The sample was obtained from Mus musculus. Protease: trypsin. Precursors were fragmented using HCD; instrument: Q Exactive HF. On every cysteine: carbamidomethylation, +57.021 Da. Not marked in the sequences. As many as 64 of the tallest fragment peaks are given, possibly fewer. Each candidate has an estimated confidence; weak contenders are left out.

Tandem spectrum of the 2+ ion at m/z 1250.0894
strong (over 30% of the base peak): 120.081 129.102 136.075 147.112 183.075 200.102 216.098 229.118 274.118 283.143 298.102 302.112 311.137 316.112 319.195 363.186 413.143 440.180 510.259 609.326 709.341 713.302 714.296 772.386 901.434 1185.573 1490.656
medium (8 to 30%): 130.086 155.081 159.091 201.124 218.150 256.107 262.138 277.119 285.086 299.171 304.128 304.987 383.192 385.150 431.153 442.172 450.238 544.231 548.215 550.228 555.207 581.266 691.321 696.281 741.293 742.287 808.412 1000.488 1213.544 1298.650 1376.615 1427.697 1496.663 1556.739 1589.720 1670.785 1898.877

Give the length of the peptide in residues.
A total of 22 residues.

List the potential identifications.
AQVNTSDLNEELGQVEYVFTDK (confidence 0.99)

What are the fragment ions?
y1+ at 147.11 | y2+ at 262.14 | y3+ at 363.19 | y4+ at 510.26 | y5+ at 609.33 | y6+ at 772.39 | y7+ at 901.43 | y8+ at 1000.49 | y10+ at 1185.57 | y11+ at 1298.65 | y12+ at 1427.70 | y13+ at 1556.74 | y14+ at 1670.79 | y16+ at 1898.88 | b2+ at 200.10 | b3+ at 299.17 | y1-H2O+ at 129.10 | y1-NH3+ at 130.09 | b2-NH3+ at 183.08 | imm. F at 120.08 | imm. Y at 136.08

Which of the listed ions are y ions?
y1, y2, y3, y4, y5, y6, y7, y8, y10, y11, y12, y13, y14 and y16.

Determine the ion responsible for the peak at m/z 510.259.
Peak at m/z 510.259, assigned y4+: the last 4 residues (FTDK), charge 1+.